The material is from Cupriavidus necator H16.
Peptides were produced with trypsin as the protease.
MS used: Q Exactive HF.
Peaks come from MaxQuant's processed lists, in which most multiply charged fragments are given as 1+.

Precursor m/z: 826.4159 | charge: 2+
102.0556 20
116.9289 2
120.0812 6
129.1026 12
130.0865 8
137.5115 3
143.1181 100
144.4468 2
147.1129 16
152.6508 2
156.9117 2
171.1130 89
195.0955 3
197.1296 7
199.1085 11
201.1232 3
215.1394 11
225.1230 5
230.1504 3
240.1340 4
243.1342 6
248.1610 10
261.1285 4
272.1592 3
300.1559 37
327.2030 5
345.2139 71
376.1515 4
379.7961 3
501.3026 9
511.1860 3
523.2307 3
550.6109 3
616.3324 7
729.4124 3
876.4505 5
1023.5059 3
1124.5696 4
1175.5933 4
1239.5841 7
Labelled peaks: E immonium (102.0556); F immonium (120.0812); y1-H2O (129.1026); y1-NH3 (130.0865); a2 (143.1181); y1 (147.1129); b2 (171.1130); internal VP (197.1296); internal PT (199.1085); internal LE-CO (215.1394); internal LE-H2O (225.1230); y2-H2O (230.1504); internal LE (243.1342); y2 (248.1610); internal M[Oxidation]L (261.1285); a3 (272.1592); b3 (300.1559); y3-H2O (327.2030); y3 (345.2139); internal M[Oxidation]LD (376.1515); y5 (501.3026); internal DTFM[Oxidation] (511.1860); y6 (616.3324); y7 (729.4124); y8 (876.4505); y10 (1124.5696); y11-CH4SO (1175.5933); y11 (1239.5841)
Candidate: GLEIDTFM[Oxidation]LDGVPTK (near certain, 99%)
Modified residues: oxidation on M8
Molecular formula: C73H118N16O25S
Calculated mass: 1650.8175 Da
Precursor mass error: -0.1 ppm
Explained intensity: 93%
Backbone bonds with an ion: 11 of 14
Taxon: Cupriavidus necator
Measured neutral mass: 1650.817 Da